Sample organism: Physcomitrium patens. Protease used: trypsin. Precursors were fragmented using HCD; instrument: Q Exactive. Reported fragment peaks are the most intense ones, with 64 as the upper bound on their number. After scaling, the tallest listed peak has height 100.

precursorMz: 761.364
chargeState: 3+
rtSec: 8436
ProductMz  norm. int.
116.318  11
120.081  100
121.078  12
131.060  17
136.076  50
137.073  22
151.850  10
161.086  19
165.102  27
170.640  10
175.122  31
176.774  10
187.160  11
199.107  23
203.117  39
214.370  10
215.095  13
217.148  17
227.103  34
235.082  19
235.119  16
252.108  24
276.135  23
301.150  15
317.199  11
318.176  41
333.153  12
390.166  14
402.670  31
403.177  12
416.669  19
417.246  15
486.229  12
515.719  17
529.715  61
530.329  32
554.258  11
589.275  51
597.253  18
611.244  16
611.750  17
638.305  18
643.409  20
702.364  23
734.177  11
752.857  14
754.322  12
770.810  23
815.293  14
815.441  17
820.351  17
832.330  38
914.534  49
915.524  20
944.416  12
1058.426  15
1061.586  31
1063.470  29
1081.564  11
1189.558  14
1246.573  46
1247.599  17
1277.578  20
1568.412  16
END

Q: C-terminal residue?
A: Lysine (K).

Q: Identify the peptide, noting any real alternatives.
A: NHPHWC[Carbamidomethyl]PEYFGDVILVNGK
Estimated probability: 0.99

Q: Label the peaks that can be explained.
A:
120.081 immonium F
529.715 b8^2
136.076 immonium Y
914.534 y9
318.176 y3
832.330 b6
227.103 int PE
530.329 y5
1061.586 y10
252.108 b2
199.107 int PE-28
770.810 b12^2
643.409 y6
416.669 b6^2
235.082 b2-17
611.750 b9^2 13C
820.351 b13^2
611.244 b9^2
235.119 int HP
301.150 y3-17
417.246 y4
1058.426 b8
815.293 b6-17
390.166 int PEY